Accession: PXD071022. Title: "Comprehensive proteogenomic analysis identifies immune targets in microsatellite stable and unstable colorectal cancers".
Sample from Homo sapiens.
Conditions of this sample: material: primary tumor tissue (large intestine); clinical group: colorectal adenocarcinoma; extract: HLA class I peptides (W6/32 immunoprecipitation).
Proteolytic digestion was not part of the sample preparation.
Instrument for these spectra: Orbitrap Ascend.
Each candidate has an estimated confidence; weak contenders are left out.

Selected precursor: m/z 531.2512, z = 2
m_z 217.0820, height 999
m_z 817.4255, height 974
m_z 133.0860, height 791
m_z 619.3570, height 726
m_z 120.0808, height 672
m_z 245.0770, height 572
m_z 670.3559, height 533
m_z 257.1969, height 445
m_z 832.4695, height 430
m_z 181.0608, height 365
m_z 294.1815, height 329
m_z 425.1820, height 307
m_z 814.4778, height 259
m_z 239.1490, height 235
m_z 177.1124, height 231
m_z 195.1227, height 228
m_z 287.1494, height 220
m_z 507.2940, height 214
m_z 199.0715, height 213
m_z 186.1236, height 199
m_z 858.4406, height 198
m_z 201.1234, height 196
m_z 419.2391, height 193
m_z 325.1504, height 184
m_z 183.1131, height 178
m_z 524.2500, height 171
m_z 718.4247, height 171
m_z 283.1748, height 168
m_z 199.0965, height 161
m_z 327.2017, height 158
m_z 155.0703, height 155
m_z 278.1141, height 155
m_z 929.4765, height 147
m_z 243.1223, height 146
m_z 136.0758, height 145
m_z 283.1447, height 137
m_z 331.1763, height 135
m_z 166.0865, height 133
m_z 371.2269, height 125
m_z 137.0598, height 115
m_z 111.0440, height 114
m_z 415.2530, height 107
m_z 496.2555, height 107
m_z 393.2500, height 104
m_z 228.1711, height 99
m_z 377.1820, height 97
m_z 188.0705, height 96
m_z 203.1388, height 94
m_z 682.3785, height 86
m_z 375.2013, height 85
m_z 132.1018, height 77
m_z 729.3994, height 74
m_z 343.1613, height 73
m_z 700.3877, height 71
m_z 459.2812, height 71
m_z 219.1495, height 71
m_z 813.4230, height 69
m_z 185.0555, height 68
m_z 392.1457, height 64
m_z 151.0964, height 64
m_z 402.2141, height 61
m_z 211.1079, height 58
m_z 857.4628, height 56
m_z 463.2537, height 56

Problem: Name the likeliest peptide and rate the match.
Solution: DEFYNVKF (confidence 0.99)

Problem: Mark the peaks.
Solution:
mz,ion
120.0808,immonium F
136.0758,immonium Y
166.0865,y1
217.0820,a2
245.0770,b2
294.1815,y2
377.1820,int YNV
392.1457,b3
393.2500,y3
425.1820,int FYN
507.2940,y4
524.2500,int FYNV
670.3559,y5
817.4255,y6

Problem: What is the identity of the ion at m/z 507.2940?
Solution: m/z 507.2940 is y4: the last 4 residues (NVKF), charge 1+.

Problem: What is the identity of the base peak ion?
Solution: Identity of m/z 217.0820: a2 - the first 2 residues (DE), charge 1+, minus CO.

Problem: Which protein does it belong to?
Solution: Histone-lysine N-methyltransferase MECOM (MECOM, Q03112), residues 128 to 135.